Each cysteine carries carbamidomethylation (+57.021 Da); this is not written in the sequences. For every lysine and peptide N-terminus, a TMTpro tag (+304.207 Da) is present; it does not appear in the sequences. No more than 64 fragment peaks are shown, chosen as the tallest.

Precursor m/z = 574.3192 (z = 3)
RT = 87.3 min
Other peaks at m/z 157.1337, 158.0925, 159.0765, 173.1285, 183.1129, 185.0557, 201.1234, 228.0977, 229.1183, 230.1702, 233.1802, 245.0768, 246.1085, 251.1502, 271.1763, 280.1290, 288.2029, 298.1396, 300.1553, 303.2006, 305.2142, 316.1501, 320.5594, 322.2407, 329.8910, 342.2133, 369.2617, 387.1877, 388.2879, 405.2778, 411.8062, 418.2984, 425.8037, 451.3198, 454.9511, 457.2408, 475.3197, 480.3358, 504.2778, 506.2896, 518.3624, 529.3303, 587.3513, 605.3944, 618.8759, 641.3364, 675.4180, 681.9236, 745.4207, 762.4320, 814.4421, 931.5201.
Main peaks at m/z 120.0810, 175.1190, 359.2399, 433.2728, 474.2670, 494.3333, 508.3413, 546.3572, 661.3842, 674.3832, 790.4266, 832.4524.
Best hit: QLDEVSASIDALR (99%)
PTMs: only the fixed ones | Molecular formula: C67[13C]7H126N18[15N]2O26 | Intensity explained: 70% | Bonds covered: 12 of 12 | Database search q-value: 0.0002 | Protein match: 2-Hydroxyacid oxidase 2 (Hao2, Q07523) | Position in protein: 252-264 | Organism: Rattus norvegicus
Interpreted peaks: 158.09: y1-NH3; 159.08: int(SA); 173.13: int(SI-CO); 175.12: y1; 183.11: int(SI-H2O); 201.12: int(SI); 228.10: int(SAS-H2O); 229.12: int(LD); 245.08: int(DE); 246.11: int(SAS); 271.18: y2-NH3; 288.20: y2; 298.14: int(EVS-H2O); 300.16: int(IDA); 305.21: cleaved tag; 316.15: int(EVS); 342.21: y3-NH3; 359.24: y3; 387.19: int(EVSA); 405.28: a1; 433.27: b1; 457.24: y4-NH3; 474.27: y4; 518.36: a2; 529.33: b2-NH3; 546.36: b2; 587.35: y5; 661.38: b3; 674.38: y6; 745.42: y7; 762.43: a4; 790.43: b4; 814.44: y8-H2O; 832.45: y8; 931.52: y9

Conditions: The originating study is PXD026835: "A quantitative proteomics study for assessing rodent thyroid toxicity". Derived from Rattus norvegicus. Male Wistar rats were fed the direct thyroid toxicant propylthiouracil or the indirect toxicant phenytoin at two doses for 2 or 4 weeks, or 4 weeks plus 2 weeks recovery, with vehicle-diet controls, to study thyroid toxicity by multi-omics. Liver and thyroid proteomes were measured in TMTpro 16-plex mixes, each combining treatment groups, controls and a pooled reference. The runs here are the two fractions of one liver TMT mix. Sample details: strain: Wistar (RjHan:WI), male; material: liver; fraction: 2. Proteolysis was carried out with trypsin. Fragment spectra were generated by HCD and measured on Q Exactive HF.